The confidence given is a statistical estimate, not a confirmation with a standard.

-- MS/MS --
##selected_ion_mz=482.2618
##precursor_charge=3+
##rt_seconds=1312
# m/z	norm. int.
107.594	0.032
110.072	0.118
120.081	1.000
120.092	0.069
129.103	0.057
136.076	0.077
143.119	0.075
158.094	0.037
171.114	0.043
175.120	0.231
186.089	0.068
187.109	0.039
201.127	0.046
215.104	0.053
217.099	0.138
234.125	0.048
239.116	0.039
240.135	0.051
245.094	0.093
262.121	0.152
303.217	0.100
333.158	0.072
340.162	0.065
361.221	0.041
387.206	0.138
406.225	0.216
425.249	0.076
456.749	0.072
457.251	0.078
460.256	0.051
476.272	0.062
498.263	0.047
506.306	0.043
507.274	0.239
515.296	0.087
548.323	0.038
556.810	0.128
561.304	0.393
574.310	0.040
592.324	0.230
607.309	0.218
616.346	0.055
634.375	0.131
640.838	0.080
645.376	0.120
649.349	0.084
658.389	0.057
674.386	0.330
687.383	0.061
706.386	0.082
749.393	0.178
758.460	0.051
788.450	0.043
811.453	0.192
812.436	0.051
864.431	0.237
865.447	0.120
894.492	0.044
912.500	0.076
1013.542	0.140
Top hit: FNAVTTHITAVDR
Assignment confidence: 99%
Modifications: none; Monoisotopic mass: 1443.7470 Da; Mass error: +11.4 ppm; Intensity explained: 65%; Protein: Pyridine nucleotide-disulfide oxidoreductase (C3Y92_14575, A0A4P6HMG7); Residues: 362-374
Fragment matches: imm. H 110.072 | imm. F 120.081 | internal AV-CO 143.119 | y1-NH3 158.094 | internal AV 171.114 | y1 175.120 | internal NA 186.089 | internal VD-CO 187.109 | internal VT 201.127 | internal VD 215.104 | a2 234.125 | internal TH 239.116 | b2-NH3 245.094 | b2 262.121 | b3 333.158 | internal TTH 340.162 | y7 2+ 406.225 | y8 2+ 456.749 | y8 2+ M+1 457.251 | y4 460.256 | y9-H2O 2+ 498.263 | y9 2+ 507.274 | y10 2+ 556.810 | y5 561.304 | y11 2+ 592.324 | y12-NH3 2+ 640.838 | y12 2+ 649.349 | y6 674.386 | y7 811.453 | y8-H2O 894.492 | y8 912.500 | y9 1013.542

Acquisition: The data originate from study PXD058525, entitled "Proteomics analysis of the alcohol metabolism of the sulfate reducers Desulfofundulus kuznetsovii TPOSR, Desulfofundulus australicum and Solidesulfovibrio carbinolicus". Conditions of this sample: material: cells; genotype: wild type; treatment: electron donor: ethanol; dose: 20 mM; medium: sulfate basal medium with cobalt and vitamin B12; time: mid-exponential phase. Proteins were cut into peptides with trypsin. Which instrument and fragmentation? Orbitrap Exploris 480 and HCD.